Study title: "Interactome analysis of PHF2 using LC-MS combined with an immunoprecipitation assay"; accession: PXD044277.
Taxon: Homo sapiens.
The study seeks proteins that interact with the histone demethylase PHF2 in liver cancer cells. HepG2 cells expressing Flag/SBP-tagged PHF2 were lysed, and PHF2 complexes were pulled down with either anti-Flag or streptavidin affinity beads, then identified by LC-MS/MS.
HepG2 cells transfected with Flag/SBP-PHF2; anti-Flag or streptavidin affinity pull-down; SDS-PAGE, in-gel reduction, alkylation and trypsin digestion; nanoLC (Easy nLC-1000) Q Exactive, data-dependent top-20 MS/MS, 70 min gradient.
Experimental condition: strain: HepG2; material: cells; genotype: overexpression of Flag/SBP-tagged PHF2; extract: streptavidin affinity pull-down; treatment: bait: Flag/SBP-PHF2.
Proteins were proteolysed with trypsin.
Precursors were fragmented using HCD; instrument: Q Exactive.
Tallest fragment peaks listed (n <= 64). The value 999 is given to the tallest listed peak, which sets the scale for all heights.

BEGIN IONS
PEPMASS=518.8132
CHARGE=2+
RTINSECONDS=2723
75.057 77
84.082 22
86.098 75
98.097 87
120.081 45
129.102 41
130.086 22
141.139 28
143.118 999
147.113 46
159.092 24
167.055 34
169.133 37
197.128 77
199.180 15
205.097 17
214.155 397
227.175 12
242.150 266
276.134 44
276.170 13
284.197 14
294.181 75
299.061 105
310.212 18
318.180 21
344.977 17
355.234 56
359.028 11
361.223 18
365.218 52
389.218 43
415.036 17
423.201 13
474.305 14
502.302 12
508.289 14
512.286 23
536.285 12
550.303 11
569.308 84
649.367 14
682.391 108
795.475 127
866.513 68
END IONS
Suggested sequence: [+57.0215]-IAILGFAFK - 0.85; else none of these - 0.15
Chemical formula: C52H81N11O11
Monoisotopic mass: 1035.6117 Da
Error: +0.1 ppm
Explained intensity: 81%
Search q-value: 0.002
Organism: Homo sapiens
Peaks accounted for: imm(K-NH3) = 84.082, imm(L/I) = 86.098, imm(F) = 120.081, y1-H2O = 129.102, y1-NH3 = 130.086, a1 = 143.118, y1 = 147.113, internal IL-CO = 199.180, internal GF = 205.097, a2 = 214.155, internal IL = 227.175, b2 = 242.150, internal GFA = 276.134, y2-H2O = 276.170, internal ILG = 284.197, y2 = 294.181, internal LGF = 318.180, b3 = 355.234, y3 = 365.218, internal LGFA = 389.218, internal GFAF = 423.201, y4 = 512.286, y5 = 569.308, y6 = 682.391, y7 = 795.475, y8 = 866.513